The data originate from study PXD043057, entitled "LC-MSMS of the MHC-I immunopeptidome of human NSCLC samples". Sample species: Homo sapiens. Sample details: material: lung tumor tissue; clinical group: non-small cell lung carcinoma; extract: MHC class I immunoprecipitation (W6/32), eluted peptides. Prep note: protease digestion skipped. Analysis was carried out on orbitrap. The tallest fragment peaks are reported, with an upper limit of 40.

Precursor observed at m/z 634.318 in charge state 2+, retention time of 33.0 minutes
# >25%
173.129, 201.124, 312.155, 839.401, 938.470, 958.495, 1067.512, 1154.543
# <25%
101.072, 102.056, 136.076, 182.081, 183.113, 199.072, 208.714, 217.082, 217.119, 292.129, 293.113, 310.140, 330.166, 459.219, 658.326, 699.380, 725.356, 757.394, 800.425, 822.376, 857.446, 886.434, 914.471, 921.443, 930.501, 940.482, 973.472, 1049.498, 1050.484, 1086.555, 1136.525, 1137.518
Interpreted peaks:
y1 182.081
y2 310.140
y6 725.356
y7 839.401
y8 938.470
y9 1067.512
y10 1154.543
b2 201.124
b3 330.166
b6 699.380
b7 800.425
b8 857.446
b9 958.495
b10 1086.555
y2-H2O 292.129
y2-NH3 293.113
y7-NH3 822.376
y8-NH3 921.443
y9-H2O 1049.498
y9-NH3 1050.484
y10-H2O 1136.525
y10-NH3 1137.518
b2-H2O 183.113
b3-H2O 312.155
b9-H2O 940.482
a2 173.129
a9 930.501
int(SE-H2O) 199.072
int(SE) 217.082
imm. Q 101.072
imm. E 102.056
imm. Y 136.076
Assignment: LSEVNRTGTQY (confidence 0.99)
Elemental formula: C53H86N16O20
Explained intensity: 93%
Source protein: Serpin B8 (SERPINB8, P50452)
Organism: Homo sapiens